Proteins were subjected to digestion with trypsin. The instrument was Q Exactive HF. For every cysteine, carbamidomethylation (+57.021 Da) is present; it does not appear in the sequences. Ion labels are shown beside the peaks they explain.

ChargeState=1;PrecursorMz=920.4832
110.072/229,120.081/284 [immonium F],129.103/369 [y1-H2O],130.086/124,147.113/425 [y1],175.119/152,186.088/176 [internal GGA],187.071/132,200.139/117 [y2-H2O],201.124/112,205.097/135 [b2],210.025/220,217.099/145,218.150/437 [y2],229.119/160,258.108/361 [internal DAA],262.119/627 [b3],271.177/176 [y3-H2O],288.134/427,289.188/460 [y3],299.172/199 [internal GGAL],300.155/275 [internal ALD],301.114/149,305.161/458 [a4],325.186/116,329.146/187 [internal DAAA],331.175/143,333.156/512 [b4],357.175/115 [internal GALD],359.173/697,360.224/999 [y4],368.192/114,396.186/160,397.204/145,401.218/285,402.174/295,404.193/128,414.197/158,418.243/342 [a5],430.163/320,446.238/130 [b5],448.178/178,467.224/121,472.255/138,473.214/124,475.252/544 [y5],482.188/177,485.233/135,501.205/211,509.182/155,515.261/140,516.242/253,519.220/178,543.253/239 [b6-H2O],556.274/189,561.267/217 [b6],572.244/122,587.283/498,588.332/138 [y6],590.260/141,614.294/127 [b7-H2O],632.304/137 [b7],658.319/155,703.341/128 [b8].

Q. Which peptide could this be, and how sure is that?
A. FGGALDAAAK
Confidence: high, 99%

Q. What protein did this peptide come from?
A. ATP-citrate synthase (Acly, Q91V92), residues 925 to 934.

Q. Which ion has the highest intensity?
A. The identity of the m/z 360.224 peak is y4: the last 4 residues (AAAK), charge 1+.